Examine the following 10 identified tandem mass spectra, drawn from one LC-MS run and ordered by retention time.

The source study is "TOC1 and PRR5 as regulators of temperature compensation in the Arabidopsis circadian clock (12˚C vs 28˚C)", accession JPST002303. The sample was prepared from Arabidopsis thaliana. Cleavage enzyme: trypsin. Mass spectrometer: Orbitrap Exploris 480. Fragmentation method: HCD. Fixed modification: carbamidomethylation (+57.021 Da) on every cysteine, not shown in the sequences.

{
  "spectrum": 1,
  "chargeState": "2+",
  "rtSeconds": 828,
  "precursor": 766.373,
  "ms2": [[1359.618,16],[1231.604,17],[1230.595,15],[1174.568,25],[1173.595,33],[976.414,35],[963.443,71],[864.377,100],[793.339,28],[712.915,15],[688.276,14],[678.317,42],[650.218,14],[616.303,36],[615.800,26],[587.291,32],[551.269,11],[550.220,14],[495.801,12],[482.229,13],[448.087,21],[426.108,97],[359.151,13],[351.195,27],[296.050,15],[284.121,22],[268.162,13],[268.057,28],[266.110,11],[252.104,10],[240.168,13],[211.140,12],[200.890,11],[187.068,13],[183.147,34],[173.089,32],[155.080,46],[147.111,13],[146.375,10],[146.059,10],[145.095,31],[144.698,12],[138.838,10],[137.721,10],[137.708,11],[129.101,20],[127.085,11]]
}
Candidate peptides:
* ATEGPIVADKNCEK (0.99)
Peak labels:
129.10  y1-H2O
145.10  a2
147.11  y1
155.08  b2-H2O
173.09  b2
183.15  internal-PI-CO
187.07  internal-EG
211.14  internal-PI
268.16  internal-GPI
284.12  b3-H2O
359.15  b4
482.23  y8^2
550.22  y4
551.27  b6-H2O
587.29  y10^2
615.80  y11^2
616.30  y11^2 13C
678.32  y5
793.34  y6
864.38  y7
963.44  y8
1230.60  y11
1231.60  y11 13C

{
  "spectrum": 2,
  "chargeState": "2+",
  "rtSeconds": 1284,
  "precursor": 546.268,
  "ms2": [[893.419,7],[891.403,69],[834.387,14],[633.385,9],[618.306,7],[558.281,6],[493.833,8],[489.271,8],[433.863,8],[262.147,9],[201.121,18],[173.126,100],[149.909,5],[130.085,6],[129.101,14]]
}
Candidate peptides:
* SLGSEENLSR (0.90)
Peak labels:
173.13  a2
201.12  b2
262.15  y2
489.27  y4
618.31  y5
834.39  y7
891.40  y8

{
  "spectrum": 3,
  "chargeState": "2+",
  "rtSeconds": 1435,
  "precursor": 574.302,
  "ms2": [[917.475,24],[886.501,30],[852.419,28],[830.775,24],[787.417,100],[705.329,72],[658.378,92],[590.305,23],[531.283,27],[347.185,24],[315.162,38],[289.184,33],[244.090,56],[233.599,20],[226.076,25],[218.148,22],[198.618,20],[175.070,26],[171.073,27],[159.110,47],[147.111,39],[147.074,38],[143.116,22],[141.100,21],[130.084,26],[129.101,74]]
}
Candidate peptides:
* SSSVEGQIAAAK (0.99)
Peak labels:
129.10  y1-H2O
130.08  y1-NH3
147.07  a2
147.11  y1
175.07  b2
218.15  y2
244.09  b3-H2O
289.18  y3
658.38  y7
787.42  y8
886.50  y9

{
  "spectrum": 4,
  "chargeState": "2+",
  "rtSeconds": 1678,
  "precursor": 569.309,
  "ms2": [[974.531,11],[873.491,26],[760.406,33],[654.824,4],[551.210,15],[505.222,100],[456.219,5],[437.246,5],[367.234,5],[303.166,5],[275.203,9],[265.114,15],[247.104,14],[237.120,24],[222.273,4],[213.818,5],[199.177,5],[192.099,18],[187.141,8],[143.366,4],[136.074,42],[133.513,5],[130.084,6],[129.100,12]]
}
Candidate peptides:
* YTLGEGLEKK (0.90)
Peak labels:
130.08  y1-NH3
136.07  immonium Y
237.12  a2
247.10  b2-H2O
265.11  b2
275.20  y2
760.41  y7
873.49  y8

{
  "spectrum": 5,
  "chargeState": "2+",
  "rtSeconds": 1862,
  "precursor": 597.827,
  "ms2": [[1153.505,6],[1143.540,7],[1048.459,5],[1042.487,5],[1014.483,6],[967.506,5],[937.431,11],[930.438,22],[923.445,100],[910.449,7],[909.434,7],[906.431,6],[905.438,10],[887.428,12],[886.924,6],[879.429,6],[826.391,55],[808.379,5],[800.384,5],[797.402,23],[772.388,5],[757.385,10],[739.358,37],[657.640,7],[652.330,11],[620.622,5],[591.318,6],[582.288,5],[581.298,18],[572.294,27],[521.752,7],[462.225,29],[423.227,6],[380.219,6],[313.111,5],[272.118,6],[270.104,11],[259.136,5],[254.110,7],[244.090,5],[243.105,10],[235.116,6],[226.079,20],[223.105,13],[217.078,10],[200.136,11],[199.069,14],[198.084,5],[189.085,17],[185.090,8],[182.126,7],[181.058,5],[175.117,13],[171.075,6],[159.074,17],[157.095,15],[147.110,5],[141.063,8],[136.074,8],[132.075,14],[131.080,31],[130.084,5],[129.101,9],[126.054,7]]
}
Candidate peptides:
* QVGLPQPQAEK (0.90)
Peak labels:
129.10  y1-H2O
130.08  y1-NH3
147.11  y1
200.14  a2
572.29  y5
797.40  y7
967.51  y9

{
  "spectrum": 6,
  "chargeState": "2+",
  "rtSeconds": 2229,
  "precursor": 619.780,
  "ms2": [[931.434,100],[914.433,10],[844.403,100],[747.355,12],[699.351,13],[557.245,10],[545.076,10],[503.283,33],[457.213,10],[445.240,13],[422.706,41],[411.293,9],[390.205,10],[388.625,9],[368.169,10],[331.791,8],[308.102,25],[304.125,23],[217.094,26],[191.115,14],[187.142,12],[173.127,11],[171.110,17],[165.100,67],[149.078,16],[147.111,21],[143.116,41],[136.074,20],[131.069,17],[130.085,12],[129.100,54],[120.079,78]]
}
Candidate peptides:
* FCSPEDLTNR (0.90)
Peak labels:
120.08  immonium F
308.10  b2
390.21  y3
422.71  y7^2
457.21  y8-H2O^2
503.28  y4
747.36  y6
844.40  y7
931.43  y8

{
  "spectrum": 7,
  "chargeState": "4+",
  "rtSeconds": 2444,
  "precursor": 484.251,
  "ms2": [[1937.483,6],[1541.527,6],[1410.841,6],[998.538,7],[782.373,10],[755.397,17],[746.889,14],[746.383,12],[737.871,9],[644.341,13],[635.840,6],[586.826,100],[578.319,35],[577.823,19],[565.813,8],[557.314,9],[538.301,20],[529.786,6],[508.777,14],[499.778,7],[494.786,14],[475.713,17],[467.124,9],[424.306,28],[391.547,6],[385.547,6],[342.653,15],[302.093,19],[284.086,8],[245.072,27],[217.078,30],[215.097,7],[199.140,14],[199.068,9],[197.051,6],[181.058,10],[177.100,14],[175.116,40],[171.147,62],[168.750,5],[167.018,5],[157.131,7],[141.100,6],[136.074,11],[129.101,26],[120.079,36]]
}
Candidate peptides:
* VVDEGFDPSYGARPLRR (0.90)
Peak labels:
120.08  immonium F
136.07  immonium Y
171.15  a2
175.12  y1
199.14  b2
217.08  internal-DE-CO
245.07  internal-DE
302.09  internal-DEG
494.79  y8^2
529.79  y9-NH3^2
538.30  y9^2
577.82  y10-H2O^2
578.32  y10-NH3^2
586.83  y10^2
644.34  y11^2
737.87  y13-NH3^2
746.38  y13^2
746.89  y13^2 13C

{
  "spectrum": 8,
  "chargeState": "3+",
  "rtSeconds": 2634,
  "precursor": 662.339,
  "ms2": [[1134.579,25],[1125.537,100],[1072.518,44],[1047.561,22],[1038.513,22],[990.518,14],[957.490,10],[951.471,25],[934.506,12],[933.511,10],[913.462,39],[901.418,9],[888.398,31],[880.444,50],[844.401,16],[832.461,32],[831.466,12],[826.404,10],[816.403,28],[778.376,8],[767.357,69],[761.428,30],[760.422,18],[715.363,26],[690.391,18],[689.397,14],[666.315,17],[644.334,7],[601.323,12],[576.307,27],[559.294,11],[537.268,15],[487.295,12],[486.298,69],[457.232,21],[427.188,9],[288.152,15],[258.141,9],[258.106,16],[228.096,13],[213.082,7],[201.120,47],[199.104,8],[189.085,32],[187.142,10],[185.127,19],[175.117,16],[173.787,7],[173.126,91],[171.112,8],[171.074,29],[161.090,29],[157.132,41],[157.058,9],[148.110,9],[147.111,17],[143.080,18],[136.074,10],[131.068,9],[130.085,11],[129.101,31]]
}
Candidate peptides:
* AITGRDETLDPTNDPITR (0.90)
Peak labels:
157.13  a2
175.12  y1
185.13  b2
457.23  y8^2
486.30  y4
601.32  y5
715.36  y6
816.40  y7
826.40  b8-H2O
844.40  b8
913.46  y8
957.49  b9
1072.52  b10
Likely co-fragmented peptide: TVSSAITESFQR/2 at m/z 663.34, with b2 201.12, b3 288.15, y4 537.27, y5 666.32, y6 767.36, y7 880.44, y8 951.47, y9 1038.51, y10 1125.54

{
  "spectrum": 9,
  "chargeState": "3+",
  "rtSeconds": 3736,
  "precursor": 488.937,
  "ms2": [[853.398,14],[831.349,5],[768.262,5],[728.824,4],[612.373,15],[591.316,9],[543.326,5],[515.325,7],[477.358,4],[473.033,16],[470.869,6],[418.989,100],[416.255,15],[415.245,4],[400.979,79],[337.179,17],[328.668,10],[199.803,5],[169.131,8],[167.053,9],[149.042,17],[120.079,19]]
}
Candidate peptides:
* RLFSSFDPVIQR (0.90)
Peak labels:
120.08  immonium F
416.26  y3
515.33  y4
591.32  b5
612.37  y5

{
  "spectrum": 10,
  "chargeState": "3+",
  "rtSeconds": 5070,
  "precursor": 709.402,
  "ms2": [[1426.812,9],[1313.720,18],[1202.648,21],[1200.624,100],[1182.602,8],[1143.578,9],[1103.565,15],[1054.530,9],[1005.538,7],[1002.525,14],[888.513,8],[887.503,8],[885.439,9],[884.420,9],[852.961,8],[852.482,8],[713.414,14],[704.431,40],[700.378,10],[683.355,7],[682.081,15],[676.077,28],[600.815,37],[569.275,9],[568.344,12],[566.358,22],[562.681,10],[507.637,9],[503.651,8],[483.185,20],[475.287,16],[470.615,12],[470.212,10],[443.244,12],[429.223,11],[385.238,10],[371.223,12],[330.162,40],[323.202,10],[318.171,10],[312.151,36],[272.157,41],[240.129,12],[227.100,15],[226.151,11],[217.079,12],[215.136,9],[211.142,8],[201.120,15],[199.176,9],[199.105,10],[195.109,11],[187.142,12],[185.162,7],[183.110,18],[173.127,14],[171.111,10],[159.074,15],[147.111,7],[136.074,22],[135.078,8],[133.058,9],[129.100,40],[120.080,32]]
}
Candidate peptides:
* ISELVSALLPTDDDVKLGLK (0.90)
Peak labels:
129.10  y1-H2O
147.11  y1
173.13  a2
183.11  b2-H2O
201.12  b2
272.16  internal-SAL
312.15  b3-H2O
330.16  b3
371.22  internal-LVSA
385.24  internal-SALL
443.24  b4
600.82  y11^2
700.38  b7
887.50  y8
888.51  y8 13C
1002.53  y9
1103.57  y10
1182.60  y11-H2O
1200.62  y11
1313.72  y12
1426.81  y13